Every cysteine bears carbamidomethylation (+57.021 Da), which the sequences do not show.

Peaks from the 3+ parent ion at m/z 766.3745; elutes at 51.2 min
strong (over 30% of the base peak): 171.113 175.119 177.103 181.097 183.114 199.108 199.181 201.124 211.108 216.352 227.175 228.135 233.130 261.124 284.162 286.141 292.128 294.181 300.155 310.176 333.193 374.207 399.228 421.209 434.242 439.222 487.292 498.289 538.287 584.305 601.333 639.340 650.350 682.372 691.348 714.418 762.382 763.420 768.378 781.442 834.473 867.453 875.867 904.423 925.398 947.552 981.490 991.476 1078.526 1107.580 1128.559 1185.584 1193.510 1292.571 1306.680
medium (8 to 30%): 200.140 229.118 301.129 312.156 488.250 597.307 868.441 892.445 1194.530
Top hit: INPYILYQVDSSGSYYTWK
Estimated probability: 99%
Mods: none
Chemical formula: C109H153N23O32
Monoisotopic mass: 2296.1052 Da
Share of listed intensity explained: 25%
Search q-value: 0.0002
Measured neutral mass: 2296.102 Da
Order not shown by the fragments: I1-N2, P3-Y4, Y7-Q8, D10-S11, G13-Y15, W18-K19
Fragment matches: 333.193 -> y2 +WK, 434.242 -> y3 +T, 597.307 -> y4 +Y, 904.423 -> y7 +GSY, 1193.510 -> y10 +DSS, 1292.571 -> y11 +V, 228.135 -> b2 +IN, 488.250 -> b4 +PY, 601.333 -> b5 +I, 714.418 -> b6 +L, 1306.680 -> b11, 211.108 -> b2-NH3, 584.305 -> b5-NH3, 200.140 -> a2, 374.207 -> PYI internal, 487.292 -> PYIL internal

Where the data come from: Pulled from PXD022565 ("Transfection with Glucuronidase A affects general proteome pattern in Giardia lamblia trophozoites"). The sample analysed here came from Giardia duodenalis assemblage B. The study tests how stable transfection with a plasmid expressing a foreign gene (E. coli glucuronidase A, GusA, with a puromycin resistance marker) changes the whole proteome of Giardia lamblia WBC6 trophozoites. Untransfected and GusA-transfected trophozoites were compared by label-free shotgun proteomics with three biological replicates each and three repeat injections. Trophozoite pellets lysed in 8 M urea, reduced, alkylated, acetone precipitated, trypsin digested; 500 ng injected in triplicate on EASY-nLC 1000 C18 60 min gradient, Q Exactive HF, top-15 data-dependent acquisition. Sample conditions: strain: WBC6; material: trophozoites; genotype: wild type (untransfected); medium: modified TYI-S-33. Enzyme used for proteolysis: trypsin. Fragmentation was carried out by HCD, with Q Exactive HF as the instrument.